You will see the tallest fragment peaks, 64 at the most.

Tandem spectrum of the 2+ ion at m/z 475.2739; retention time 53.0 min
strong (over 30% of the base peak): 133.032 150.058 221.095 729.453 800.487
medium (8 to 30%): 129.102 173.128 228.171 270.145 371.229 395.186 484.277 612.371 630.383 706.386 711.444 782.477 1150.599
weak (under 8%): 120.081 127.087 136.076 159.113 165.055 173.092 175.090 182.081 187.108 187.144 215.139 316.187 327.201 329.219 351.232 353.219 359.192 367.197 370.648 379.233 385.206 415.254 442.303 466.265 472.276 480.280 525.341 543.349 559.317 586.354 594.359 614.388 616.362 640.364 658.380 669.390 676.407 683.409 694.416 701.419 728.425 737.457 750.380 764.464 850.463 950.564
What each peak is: y1 at 150.058 | internal-SV-CO at 159.113 | internal-SV at 187.108 | internal-TI-CO at 187.144 | internal-TI at 215.139 | y2 at 221.095 | b2 at 228.171 | internal-TIT at 316.187 | b3 at 329.219 | internal-TSVA at 359.192 | b4 at 442.303 | p-H2O^2 at 466.265 | b5-H2O at 525.341 | b5 at 543.349 | b6-H2O at 612.371 | b6 at 630.383 | b7-H2O at 711.444 | b7 at 729.453 | b8-H2O at 782.477 | b8 at 800.487 | y8 at 850.463
What it could be:
#1 VKTITSVAM, 99%
PTMs: none | Elemental formula: C41H76N10O13S | Monoisotopic mass: 948.5314 Da | Precursor mass error: +1.9 ppm | Matched intensity: 57% | Bond coverage: 8 of 8 | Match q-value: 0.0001 | From protein: Perilipin-2 (PLIN2, Q99541) | Location: 54-62 | Neutral mass: 948.533 Da

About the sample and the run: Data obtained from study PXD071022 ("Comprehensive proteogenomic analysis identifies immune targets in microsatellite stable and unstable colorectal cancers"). Sampled organism(s): Homo sapiens. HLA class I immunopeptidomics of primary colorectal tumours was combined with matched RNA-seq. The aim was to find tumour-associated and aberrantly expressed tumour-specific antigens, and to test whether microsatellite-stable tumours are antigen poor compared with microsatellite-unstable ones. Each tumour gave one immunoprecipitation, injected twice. Sample conditions: material: primary tumor tissue (colon); clinical group: colorectal adenocarcinoma; extract: HLA class I peptides (W6/32 immunoprecipitation). No protease was used to prepare these peptides. What were the spectra measured on? Orbitrap Ascend.